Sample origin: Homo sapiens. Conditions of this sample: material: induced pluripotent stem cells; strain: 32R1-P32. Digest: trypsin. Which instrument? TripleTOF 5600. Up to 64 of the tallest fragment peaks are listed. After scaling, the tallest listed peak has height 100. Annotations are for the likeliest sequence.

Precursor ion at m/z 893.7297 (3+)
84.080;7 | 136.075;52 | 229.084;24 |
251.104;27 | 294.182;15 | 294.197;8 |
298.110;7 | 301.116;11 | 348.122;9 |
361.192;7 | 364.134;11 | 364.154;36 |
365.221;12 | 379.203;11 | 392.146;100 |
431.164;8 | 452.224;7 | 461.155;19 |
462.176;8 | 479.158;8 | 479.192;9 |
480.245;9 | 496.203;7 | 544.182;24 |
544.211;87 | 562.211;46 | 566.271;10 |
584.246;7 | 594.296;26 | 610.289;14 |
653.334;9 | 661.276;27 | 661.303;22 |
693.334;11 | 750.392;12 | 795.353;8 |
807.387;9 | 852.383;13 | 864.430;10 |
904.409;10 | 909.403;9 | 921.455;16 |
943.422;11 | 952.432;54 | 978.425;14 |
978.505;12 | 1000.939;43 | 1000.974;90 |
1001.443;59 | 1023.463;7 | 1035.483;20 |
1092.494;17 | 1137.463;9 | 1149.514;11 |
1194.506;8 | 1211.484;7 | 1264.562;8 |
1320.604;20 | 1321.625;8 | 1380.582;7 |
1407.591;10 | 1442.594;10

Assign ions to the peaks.
294.18 y2 +FK | 365.22 y3 +A | 480.25 y4 +D | 594.30 y5 +N | 750.39 y7 +GV | 807.39 y8 +G | 864.43 y9 +G | 921.46 y10 +G | 1035.48 y12 +GG | 1092.49 y13 +G | 1149.51 y14 +G | 1320.60 y17 +GGG | 952.43 y24++ | 1000.94 y25++ +P | 229.08 b2 +(+42.01)-AD | 392.15 b3 +Y | 904.41 y10-NH3 | 452.22 y10-H2O++ | 566.27 y14-H2O++ | 943.42 y24-H2O++ | 562.21 b5-H2O | 661.28 b6-H2O | 364.15 a3 | 251.10 YS internal | 301.12 NDA internal | 84.08 imm(K-NH3) | 136.08 imm(Y) | 1001.44 y25++ iso1

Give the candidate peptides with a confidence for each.
(+42.01)-ADYSTVPPPSSGSAGGGGGGGGGGGVNDAFK
ID confidence: 99%

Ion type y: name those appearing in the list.
y2, y3, y4, y5, y7, y8, y9, y10, y12, y13, y14, y17, y24 and y25.

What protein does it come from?
Far upstream element-binding protein 1 (FUBP1, Q96AE4), residues 2 to 32.

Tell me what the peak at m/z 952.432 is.
The peak at m/z 952.432 is the ion y24++, which here means the last 24 residues (PPSSGSAGGGGGGGGGGGVNDAFK), charge 2+.

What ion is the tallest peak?
mz=392.146; ion=b3; description=the first 3 residues (ADY), charge 1+